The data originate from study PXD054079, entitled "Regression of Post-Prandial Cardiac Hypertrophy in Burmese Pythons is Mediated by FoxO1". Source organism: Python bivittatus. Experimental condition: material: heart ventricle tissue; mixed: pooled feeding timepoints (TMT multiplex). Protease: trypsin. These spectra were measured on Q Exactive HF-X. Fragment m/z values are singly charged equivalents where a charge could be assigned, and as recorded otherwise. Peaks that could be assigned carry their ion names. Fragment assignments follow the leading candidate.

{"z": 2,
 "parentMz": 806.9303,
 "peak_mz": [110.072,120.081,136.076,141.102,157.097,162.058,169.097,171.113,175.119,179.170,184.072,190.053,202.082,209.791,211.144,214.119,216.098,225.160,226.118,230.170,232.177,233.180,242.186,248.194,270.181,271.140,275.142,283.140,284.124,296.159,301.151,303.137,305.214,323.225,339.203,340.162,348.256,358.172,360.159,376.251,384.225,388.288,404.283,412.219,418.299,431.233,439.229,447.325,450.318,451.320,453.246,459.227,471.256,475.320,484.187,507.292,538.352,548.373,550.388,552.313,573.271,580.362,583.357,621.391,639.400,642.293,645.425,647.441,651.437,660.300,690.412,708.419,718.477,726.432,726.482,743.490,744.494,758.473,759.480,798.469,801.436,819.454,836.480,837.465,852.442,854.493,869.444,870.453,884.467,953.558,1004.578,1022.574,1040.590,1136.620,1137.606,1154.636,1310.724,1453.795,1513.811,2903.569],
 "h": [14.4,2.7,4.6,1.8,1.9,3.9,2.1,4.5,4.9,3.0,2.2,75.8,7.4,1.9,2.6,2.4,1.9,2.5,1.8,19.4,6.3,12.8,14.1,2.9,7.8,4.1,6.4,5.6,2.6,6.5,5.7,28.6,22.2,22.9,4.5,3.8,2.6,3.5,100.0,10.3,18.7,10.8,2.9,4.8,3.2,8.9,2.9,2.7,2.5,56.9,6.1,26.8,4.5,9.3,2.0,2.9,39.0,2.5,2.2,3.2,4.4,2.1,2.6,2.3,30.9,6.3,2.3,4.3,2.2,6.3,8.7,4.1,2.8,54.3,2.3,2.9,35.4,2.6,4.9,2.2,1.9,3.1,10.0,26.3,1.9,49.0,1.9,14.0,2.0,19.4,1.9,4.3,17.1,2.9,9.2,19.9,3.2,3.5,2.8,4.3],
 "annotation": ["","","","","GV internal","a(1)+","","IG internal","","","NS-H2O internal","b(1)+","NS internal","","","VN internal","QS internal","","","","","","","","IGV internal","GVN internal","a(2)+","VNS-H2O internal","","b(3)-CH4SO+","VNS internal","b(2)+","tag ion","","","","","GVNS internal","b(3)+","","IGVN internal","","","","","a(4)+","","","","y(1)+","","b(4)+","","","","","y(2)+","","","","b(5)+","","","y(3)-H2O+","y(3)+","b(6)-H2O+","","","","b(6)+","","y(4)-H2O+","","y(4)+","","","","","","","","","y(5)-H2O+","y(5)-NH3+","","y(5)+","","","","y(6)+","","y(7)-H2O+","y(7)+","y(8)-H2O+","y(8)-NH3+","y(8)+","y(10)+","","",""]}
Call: (ac)-M(ox)IGVNSVQSTSK(tmtpro)
ID confidence: almost certain
Modified residues: acetylation on the N-terminus, oxidation on M1 and a TMTpro tag on K12
Mass error: -0.1 ppm
Intensity explained: 69%
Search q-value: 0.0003
Protein match: PH and SEC7 domain-containing protein 3-like (LOC103056860, A0A9F2Q3X5)
Position in protein: 1-12
Organism: Python bivittatus